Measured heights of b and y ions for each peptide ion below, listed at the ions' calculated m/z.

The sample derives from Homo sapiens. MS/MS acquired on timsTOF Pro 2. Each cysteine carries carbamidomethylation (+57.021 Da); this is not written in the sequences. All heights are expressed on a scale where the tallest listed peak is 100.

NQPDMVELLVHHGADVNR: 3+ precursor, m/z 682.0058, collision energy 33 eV
<pre>
901.454|100 [y16²⁺],
502.755|77 [y9²⁺],
905.434|64 [y8],
768.375|59 [y7],
852.928|58 [y15²⁺],
795.414|53 [y14²⁺],
680.360|52 [y12²⁺],
965.484|41 [y17²⁺],
559.297|38 [y10²⁺],
453.220|37 [y8²⁺],
455.188|37 [b4],
574.294|35 [y5],
927.424|33 [b8],
1359.713|28 [y12],
631.316|25 [y6],
615.839|23 [y11²⁺],
1004.502|22 [y9],
1117.586|20 [y10],
685.297|10 [b6]
</pre>

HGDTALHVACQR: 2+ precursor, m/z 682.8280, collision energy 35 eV
<pre>
633.314|100 [y5],
883.457|64 [y7],
770.373|52 [y6],
1055.542|52 [y9],
482.199|44 [b5],
1170.568|44 [y10],
831.411|26 [b8]
</pre>

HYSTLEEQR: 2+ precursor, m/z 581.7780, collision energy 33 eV
<pre>
862.427|100 [y7],
303.178|90 [y2],
561.263|80 [y4],
489.209|76 [b4],
388.162|73 [b3],
674.347|59 [y5],
301.130|55 [b2],
775.394|49 [y6],
731.336|39 [b6],
1025.490|31 [y8]
</pre>

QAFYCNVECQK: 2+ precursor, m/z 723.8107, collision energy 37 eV
<pre>
1100.450|100 [y8],
564.245|91 [y4],
777.356|72 [y6],
435.202|63 [y3],
937.387|58 [y7],
784.308|54 [b6],
1247.518|49 [y9],
347.171|47 [b3],
1012.419|42 [b8],
663.313|39 [y5],
510.235|37 [b4]
</pre>

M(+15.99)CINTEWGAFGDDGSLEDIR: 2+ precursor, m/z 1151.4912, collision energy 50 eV
<pre>
765.291|100 [b6],
532.273|47 [y4],
904.437|47 [y8],
535.200|44 [b4],
421.157|42 [b3],
1398.545|41 [b12],
789.410|39 [y7],
645.357|38 [y5],
308.073|36 [b2],
636.248|34 [b5],
1351.612|26 [y13],
1294.591|24 [y12],
1223.554|20 [y11],
1076.485|19 [y10],
288.203|18 [y2],
1079.428|8 [b9]
</pre>

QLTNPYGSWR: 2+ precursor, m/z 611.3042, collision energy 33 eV
<pre>
980.458|100 [y8],
765.368|72 [y6],
668.315|47 [y5],
505.252|37 [y4],
457.241|30 [b4],
448.230|30 [y3],
861.410|30 [b8],
242.150|27 [b2],
879.411|22 [y7],
361.198|21 [y2]
</pre>

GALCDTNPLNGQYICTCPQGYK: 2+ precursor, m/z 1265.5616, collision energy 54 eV
<pre>
367.198|100 [y3],
1013.418|76 [y8],
592.309|72 [y5],
495.256|57 [y4],
1241.558|51 [b12],
618.255|36 [b6],
853.387|31 [y7],
942.435|30 [b9],
732.298|27 [b7],
1289.565|26 [y10],
1126.502|19 [y9]
</pre>

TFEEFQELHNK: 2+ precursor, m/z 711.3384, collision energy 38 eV
<pre>
511.299|100 [y4],
1173.553|77 [y9],
261.156|62 [y2],
640.341|58 [y5],
915.468|48 [y7],
768.400|47 [y6],
507.209|44 [b4],
378.166|42 [b3],
911.378|40 [b7],
782.336|33 [b6],
1044.511|28 [y8],
1320.622|17 [y10],
398.215|15 [y3],
654.277|10 [b5]
</pre>

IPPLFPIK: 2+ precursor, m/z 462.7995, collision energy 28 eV
<pre>
665.402|100 [b6],
357.250|83 [y3],
714.455|83 [y6],
811.508|58 [y7],
504.318|52 [y4]
</pre>